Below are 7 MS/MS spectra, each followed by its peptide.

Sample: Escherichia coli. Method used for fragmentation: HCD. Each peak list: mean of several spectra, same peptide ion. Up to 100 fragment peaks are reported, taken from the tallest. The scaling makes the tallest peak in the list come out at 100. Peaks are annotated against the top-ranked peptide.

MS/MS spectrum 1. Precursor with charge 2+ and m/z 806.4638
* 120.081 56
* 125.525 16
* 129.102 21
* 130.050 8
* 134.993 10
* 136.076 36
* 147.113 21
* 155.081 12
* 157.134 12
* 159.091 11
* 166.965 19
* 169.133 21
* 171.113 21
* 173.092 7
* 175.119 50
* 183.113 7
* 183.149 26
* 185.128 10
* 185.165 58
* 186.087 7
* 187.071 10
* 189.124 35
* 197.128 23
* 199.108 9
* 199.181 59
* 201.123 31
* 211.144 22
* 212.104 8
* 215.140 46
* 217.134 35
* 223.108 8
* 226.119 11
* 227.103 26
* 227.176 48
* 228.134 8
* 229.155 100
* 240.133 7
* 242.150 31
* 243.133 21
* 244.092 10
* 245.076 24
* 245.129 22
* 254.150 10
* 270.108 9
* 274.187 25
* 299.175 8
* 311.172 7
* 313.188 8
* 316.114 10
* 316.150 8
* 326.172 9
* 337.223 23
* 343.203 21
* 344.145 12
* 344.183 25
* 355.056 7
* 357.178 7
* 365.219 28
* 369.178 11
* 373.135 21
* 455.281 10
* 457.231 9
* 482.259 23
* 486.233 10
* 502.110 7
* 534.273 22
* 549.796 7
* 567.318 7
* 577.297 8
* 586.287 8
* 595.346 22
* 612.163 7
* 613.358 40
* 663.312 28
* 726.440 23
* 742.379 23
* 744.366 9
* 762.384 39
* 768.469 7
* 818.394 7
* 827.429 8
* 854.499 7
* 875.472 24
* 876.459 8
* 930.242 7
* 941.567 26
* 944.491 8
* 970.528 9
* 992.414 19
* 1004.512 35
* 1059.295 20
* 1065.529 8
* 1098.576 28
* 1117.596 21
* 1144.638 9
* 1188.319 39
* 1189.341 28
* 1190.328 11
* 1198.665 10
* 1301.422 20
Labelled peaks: 189.12 = y2+; 227.18 = b2+; 613.36 = b6+; 726.44 = b7+; 854.50 = b8+; 1098.58 = b10+; 171.11 = y2-H2O+; 595.35 = b6-H2O+; 199.18 = a2+
Interpretation: IIDLSAIQDEVILVA - probable, 90%
Bonds covered: 6 of 14
Protein: Phosphoenolpyruvate-protein phosphotransferase (ptsI, P08839)

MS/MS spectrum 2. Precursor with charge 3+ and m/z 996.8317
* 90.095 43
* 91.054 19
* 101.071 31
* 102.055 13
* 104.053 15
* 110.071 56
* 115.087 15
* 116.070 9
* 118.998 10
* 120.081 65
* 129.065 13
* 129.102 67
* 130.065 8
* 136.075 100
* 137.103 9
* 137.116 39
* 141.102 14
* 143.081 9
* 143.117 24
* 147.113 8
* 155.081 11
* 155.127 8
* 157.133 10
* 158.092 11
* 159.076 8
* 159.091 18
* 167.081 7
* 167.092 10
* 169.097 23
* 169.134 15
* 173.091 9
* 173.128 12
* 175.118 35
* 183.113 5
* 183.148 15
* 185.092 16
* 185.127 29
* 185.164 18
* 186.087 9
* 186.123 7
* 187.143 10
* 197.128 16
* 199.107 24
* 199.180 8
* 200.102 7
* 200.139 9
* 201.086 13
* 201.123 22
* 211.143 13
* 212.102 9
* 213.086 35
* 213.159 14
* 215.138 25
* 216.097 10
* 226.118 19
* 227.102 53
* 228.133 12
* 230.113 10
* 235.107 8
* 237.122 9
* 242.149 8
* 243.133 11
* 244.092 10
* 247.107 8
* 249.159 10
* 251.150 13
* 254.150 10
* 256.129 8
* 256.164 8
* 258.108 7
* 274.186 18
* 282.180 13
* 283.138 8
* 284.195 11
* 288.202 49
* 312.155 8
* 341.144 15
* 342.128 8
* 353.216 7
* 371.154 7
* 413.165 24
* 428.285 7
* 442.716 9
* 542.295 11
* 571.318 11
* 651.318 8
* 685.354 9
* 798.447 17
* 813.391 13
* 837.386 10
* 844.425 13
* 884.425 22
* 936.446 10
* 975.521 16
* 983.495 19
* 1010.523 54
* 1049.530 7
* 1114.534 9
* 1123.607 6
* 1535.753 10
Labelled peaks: 175.12 = y1+; 288.20 = y2+; 571.32 = y5+; 685.35 = y6+; 798.45 = y7+; 1010.52 = y9+; 1123.61 = y10+; 1535.75 = y14+; 251.15 = b2+; 813.39 = b8+; 884.43 = b9+; 442.72 = b9++; 983.50 = b10+; 1114.53 = b11+; 158.09 = y1-NH3+; 283.14 = internal-NPA; 413.17 = internal-PDAE; 102.06 = imm E; 104.05 = imm M; 110.07 = imm H
Interpretation: IHTSACTVAVMPELPDAELPDINPADLR - probable, 90%
Bonds covered: 13 of 27
Protein: Peptide chain release factor RF1 (prfA, P0A7I0)

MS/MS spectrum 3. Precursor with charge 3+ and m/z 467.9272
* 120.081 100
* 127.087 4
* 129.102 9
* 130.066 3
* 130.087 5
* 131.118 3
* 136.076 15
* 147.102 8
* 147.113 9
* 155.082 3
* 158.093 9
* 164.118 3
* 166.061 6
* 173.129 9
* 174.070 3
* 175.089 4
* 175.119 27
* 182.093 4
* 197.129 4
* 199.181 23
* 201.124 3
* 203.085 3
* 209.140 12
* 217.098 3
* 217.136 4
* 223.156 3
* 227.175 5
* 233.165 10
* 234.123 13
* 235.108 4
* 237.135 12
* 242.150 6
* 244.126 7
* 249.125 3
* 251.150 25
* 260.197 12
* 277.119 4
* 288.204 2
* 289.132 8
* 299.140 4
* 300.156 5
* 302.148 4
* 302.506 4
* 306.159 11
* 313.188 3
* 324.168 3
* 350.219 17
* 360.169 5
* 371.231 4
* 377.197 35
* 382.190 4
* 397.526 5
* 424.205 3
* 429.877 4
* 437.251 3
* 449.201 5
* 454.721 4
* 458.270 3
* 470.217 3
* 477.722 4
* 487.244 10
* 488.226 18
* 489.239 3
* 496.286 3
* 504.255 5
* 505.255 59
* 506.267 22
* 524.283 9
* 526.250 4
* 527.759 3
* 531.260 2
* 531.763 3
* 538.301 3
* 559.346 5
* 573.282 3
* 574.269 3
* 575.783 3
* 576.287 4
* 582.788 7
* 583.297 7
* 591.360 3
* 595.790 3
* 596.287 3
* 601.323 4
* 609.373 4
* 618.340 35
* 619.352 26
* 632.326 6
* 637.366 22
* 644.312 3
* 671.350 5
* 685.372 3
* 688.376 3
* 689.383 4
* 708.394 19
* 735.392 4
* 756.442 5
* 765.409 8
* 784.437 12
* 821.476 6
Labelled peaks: 175.12 = y1+; 306.16 = y2+; 377.20 = y3+; 505.26 = y4+; 618.34 = y5+; 765.41 = y6+; 251.15 = b2+; 350.22 = b3+; 437.25 = b4+; 524.28 = b5+; 637.37 = b6+; 784.44 = b7+; 158.09 = y1-NH3+; 289.13 = y2-NH3+; 360.17 = y3-NH3+; 487.24 = y4-H2O+; 488.23 = y4-NH3+; 619.35 = b6-H2O+; 223.16 = a2+; 496.29 = a5+; 609.37 = a6+; 756.44 = a7+; 173.13 = internal-SL-CO; 175.09 = internal-AM-CO; 201.12 = internal-SL; 203.09 = internal-AM; 209.14 = internal-HV-CO; 237.14 = internal-HV; 242.15 = internal-LQ; 313.19 = internal-LQA; 324.17 = internal-HVS; 120.08 = imm F; 506.27 = y4+ 13C
Interpretation: IHVSSLFLQAMR - secure, 99%
Bonds covered: 10 of 11
Protein: PTS system mannose-specific EIIC component (manY, P69801)

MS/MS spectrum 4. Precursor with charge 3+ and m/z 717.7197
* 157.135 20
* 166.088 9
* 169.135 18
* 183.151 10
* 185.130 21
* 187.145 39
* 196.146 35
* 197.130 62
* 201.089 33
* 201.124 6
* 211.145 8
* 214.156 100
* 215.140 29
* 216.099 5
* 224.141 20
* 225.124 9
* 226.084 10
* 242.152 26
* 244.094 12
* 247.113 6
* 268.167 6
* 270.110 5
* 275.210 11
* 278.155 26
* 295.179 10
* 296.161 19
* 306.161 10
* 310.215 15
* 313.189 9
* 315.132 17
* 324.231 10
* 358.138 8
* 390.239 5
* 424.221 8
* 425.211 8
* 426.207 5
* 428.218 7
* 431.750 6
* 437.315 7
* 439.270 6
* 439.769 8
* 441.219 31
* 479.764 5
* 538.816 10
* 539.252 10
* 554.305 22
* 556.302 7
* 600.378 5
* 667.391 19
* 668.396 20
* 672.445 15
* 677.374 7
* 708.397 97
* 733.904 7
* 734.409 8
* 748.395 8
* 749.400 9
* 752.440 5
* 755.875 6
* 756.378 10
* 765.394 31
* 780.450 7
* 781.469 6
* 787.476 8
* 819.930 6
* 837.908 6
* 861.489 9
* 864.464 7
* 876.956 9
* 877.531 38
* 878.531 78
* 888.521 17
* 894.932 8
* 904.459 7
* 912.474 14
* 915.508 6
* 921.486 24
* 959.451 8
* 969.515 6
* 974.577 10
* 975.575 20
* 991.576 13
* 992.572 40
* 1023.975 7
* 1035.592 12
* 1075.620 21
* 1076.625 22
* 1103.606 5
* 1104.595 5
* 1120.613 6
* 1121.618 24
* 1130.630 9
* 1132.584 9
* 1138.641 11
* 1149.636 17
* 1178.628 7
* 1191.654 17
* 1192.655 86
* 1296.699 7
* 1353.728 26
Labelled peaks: 275.21 = y2+; 672.45 = y6+; 787.48 = y7+; 888.52 = y8+; 1035.59 = y9+; 1149.64 = y10+; 1296.70 = y11+; 1353.73 = y12+; 677.37 = y12++; 733.90 = y13++; 819.93 = y15++; 876.96 = y16++; 912.47 = y17++; 215.14 = b2+; 197.13 = b2-H2O+; 310.22 = b3-H2O+; 187.15 = a2+; 734.41 = y13++ 13C
Interpretation: ITIANGDIGFNFTDGNLIKK - secure, 99%
Bonds covered: 13 of 19
Protein: Uncharacterized protein YaiL (yaiL, P51024)

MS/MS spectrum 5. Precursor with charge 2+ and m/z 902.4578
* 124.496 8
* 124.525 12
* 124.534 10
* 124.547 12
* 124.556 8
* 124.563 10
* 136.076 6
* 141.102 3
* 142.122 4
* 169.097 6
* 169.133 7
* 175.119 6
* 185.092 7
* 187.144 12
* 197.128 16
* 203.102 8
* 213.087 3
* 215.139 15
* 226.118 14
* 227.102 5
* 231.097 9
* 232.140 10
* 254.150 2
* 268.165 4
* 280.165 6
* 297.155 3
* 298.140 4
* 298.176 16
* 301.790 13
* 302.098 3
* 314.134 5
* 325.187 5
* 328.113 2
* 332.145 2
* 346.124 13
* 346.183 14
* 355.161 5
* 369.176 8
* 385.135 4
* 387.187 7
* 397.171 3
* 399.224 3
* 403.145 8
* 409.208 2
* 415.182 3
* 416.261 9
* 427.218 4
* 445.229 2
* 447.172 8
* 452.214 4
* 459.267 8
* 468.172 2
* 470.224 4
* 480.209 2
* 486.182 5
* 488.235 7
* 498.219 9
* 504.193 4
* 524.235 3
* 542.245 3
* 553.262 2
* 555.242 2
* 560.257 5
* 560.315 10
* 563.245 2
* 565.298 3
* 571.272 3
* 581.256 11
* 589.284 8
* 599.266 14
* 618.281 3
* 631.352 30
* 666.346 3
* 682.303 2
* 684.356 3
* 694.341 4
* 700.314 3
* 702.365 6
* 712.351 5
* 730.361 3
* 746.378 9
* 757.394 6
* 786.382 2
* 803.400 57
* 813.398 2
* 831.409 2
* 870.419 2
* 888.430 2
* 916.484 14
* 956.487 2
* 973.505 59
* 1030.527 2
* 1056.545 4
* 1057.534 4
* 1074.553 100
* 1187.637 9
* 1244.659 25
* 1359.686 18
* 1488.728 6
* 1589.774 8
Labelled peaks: 175.12 = y1+; 232.14 = y2+; 346.18 = y3+; 459.27 = y4+; 560.32 = y5+; 631.35 = y6+; 746.38 = y7+; 803.40 = y8+; 916.48 = y9+; 973.51 = y10+; 1074.55 = y11+; 1187.64 = y12+; 1244.66 = y13+; 1359.69 = y14+; 1488.73 = y15+; 1589.77 = y16+; 215.14 = b2+; 445.23 = b4+; 560.26 = b5+; 730.36 = b7+; 831.41 = b8+; 888.43 = b9+; 956.49 = y10-NH3+; 1056.55 = y11-H2O+; 1057.53 = y11-NH3+; 197.13 = b2-H2O+; 298.18 = b3-H2O+; 427.22 = b4-H2O+; 542.25 = b5-H2O+; 599.27 = b6-H2O+; 712.35 = b7-H2O+; 813.40 = b8-H2O+; 870.42 = b9-H2O+; 187.14 = a2+; 702.37 = a7+; 185.09 = internal-TT-H2O; 203.10 = internal-TT; 213.09 = internal-TE-H2O; 231.10 = internal-TE; 302.10 = internal-EDG; 314.13 = internal-TTE-H2O; 328.11 = internal-TED-H2O; 332.15 = internal-TTE; 346.12 = internal-TED; 387.19 = internal-DGIT; 403.15 = internal-TEDG; 415.18 = internal-EDGI; 447.17 = internal-TTED
Interpretation: ITTEDGITGLGDATLNGR - secure, 99%
Bonds covered: 16 of 17
Protein: Starvation-sensing protein RspA (rspA, P38104)

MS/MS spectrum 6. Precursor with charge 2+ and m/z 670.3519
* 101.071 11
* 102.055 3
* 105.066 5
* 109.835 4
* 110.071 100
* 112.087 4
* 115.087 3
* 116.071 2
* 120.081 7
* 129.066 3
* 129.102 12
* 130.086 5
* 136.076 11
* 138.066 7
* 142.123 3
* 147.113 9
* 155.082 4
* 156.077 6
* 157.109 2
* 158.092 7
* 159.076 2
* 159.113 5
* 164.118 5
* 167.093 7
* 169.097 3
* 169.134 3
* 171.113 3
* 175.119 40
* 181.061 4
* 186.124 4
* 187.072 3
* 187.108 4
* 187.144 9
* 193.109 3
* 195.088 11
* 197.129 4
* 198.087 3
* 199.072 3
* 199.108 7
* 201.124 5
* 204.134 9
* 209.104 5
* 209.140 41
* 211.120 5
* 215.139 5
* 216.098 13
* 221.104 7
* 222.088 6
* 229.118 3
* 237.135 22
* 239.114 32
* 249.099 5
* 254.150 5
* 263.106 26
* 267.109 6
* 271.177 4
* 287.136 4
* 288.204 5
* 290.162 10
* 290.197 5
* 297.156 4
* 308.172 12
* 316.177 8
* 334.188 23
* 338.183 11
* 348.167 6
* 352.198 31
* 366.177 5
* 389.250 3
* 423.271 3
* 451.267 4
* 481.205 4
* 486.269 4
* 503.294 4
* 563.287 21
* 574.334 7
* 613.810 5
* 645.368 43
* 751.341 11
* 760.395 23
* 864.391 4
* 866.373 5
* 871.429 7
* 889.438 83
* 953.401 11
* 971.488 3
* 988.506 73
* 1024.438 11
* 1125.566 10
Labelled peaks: 175.12 = y1+; 288.20 = y2+; 389.25 = y3+; 503.29 = y4+; 574.33 = y5+; 645.37 = y6+; 760.40 = y7+; 889.44 = y8+; 988.51 = y9+; 1125.57 = y10+; 563.29 = y10++; 613.81 = y11++; 215.14 = b2+; 352.20 = b3+; 451.27 = b4+; 157.11 = y1-H2O+; 158.09 = y1-NH3+; 271.18 = y2-NH3+; 486.27 = y4-NH3+; 871.43 = y8-H2O+; 971.49 = y9-NH3+; 197.13 = b2-H2O+; 334.19 = b3-H2O+; 187.14 = a2+; 423.27 = a4+; 159.08 = internal-DA-CO; 187.07 = internal-DA; 198.09 = internal-NT-H2O; 201.12 = internal-VE-CO; 209.14 = internal-HV-CO; 211.12 = internal-TH-CO; 216.10 = internal-NT; 221.10 = internal-TH-H2O; 229.12 = internal-VE; 237.14 = internal-HV; 239.11 = internal-TH; 287.14 = internal-ANT; 338.18 = internal-THV; 348.17 = internal-HVE-H2O; 366.18 = internal-HVE; 481.21 = internal-HVED; 102.06 = imm E; 110.07 = imm H; 112.09 = imm R-NH3
Interpretation: ITHVEDAANTLR - secure, 99%
Bonds covered: 11 of 11
Protein: D-tagatose-1,6-bisphosphate aldolase subunit GatZ (gatZ, P0C8J8)

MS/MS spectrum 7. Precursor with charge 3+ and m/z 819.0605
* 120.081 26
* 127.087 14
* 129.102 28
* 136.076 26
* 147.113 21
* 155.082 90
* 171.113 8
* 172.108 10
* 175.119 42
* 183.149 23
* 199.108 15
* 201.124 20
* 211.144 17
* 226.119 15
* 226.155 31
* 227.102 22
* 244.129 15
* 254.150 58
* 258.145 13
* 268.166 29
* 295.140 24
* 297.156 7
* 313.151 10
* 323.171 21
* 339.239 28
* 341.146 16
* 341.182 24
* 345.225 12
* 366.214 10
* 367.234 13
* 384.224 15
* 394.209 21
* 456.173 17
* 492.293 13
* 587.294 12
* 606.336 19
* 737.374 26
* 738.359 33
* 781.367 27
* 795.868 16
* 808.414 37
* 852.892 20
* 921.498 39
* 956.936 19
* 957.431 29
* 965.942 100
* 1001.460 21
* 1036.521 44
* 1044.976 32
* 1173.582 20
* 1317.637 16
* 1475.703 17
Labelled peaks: 175.12 = y1+; 345.23 = y3+; 492.29 = y4+; 606.34 = y5+; 737.37 = y6+; 808.41 = y7+; 921.50 = y8+; 1036.52 = y9+; 1173.58 = y10+; 587.29 = y10++; 1317.64 = y12+; 1475.70 = y14+; 738.36 = y14++; 795.87 = y15++; 852.89 = y16++; 965.94 = y18++; 1001.46 = y19++; 1044.98 = y20++; 781.37 = y23+++; 211.14 = b2+; 268.17 = b3+; 367.23 = b4+; 956.94 = y18-H2O++; 957.43 = y18-NH3++; 183.15 = a2+; 339.24 = a4+; 127.09 = internal-PG-CO; 155.08 = internal-PG; 171.11 = internal-GI; 199.11 = internal-PE-CO; 226.12 = internal-GVS-H2O; 227.10 = internal-PE; 244.13 = internal-GVS; 254.15 = internal-PGV; 258.15 = internal-VSA; 341.15 = internal-PEN; 341.18 = internal-PGVS; 456.17 = internal-PENN(+0.98); 120.08 = imm F
Interpretation: IPGVSAPENN(+0.98)GTGSHDLAMNFGIR - probable, 95%
Bonds covered: 19 of 23
Protein: Fe(3+) dicitrate transport protein FecA (fecA, P13036)